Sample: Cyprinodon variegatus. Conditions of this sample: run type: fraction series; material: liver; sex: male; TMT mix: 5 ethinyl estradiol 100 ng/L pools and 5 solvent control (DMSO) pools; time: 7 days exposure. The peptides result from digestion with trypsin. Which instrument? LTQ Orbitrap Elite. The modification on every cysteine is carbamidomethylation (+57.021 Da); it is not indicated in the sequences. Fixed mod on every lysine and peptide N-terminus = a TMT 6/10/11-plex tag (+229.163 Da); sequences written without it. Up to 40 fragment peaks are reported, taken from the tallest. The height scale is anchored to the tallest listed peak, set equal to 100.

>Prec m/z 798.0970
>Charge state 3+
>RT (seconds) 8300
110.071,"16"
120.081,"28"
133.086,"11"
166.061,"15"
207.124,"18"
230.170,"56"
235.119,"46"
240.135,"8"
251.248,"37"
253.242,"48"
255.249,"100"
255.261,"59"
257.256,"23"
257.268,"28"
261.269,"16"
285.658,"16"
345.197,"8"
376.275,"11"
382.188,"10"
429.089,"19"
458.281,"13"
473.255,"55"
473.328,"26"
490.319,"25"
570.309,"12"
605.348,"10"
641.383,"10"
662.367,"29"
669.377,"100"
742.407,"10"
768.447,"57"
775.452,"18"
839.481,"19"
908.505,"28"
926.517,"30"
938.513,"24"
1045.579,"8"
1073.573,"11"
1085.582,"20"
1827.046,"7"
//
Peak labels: {"Imm-H": 110.071, "Imm-F": 120.081, "int. PH-CO": 207.124, "cleaved tag": 230.170, "int. PH": 235.119, "b1": 345.197, "y1": 376.275, "int. FPH": 382.188, "b3": 473.255, "y2": 490.319, "b4": 570.309, "y3": 605.348, "a5": 641.383, "y4": 662.367, "b5": 669.377, "b6": 768.447, "y5": 775.452, "b7": 839.481, "b8-H2O": 908.505, "b8": 926.517, "y6": 938.513, "b9": 1073.573, "y7": 1085.582}
Match: N(+0.98)GAPVVASFPHFYLGDNK - 99%
Bond coverage: 15 of 17
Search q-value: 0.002
Precursor neutral mass: 2391.269 Da